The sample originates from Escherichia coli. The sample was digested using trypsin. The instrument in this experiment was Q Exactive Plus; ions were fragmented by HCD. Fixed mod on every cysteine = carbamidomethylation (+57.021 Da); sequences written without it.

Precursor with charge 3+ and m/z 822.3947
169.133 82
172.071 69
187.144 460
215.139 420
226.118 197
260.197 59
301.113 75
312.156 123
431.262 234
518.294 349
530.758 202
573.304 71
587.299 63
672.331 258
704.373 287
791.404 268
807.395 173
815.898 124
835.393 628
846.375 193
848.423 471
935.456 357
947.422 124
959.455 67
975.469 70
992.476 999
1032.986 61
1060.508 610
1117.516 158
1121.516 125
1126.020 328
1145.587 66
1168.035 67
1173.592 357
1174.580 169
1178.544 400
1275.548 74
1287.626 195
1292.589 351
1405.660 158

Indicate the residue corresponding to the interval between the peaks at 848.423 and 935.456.
Difference 87.033, in line with serine (S) (residue mass 87.032).

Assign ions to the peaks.
260.197  y2 +LK
431.262  y4 +GN
518.294  y5 +S
704.373  y6 +W
791.404  y7 +S
848.423  y8 +G
935.456  y9 +S
992.476  y10 +G
1121.516  y11 +E
1178.544  y12 +G
1292.589  y13 +N
1405.660  y14 +L
815.898  y16++ +PQ
975.469  y18++ +RY
1032.986  y19++ +D
1126.020  y21++ +DA
215.139  b2 +LT
672.331  b6
835.393  b7 +Y
1060.508  b9 +PQ
530.758  b9++
1173.592  b10 +L
587.299  b10++
1287.626  b11 +N
1275.548  y13-NH3
1117.516  y21-NH3++
1168.035  y22-NH3++
312.156  b3-H2O
187.144  a2
807.395  a7
1145.587  a10
172.071  int NG
226.118  int PQ
301.113  int NGE

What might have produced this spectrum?
LTDADRYPQLNGEGSGSWSGNLK
Assignment confidence: 0.99

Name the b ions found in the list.
b2, b6, b7, b9, b10 and b11.

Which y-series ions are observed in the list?
y2, y4, y5, y6, y7, y8, y9, y10, y11, y12, y13, y14, y16, y18, y19 and y21.

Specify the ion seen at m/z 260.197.
That's y2 at m/z 260.197, in other words the last 2 residues (LK), charge 1+.

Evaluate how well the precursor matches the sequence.
Calculated m/z: 822.3946; error: +0.2 ppm.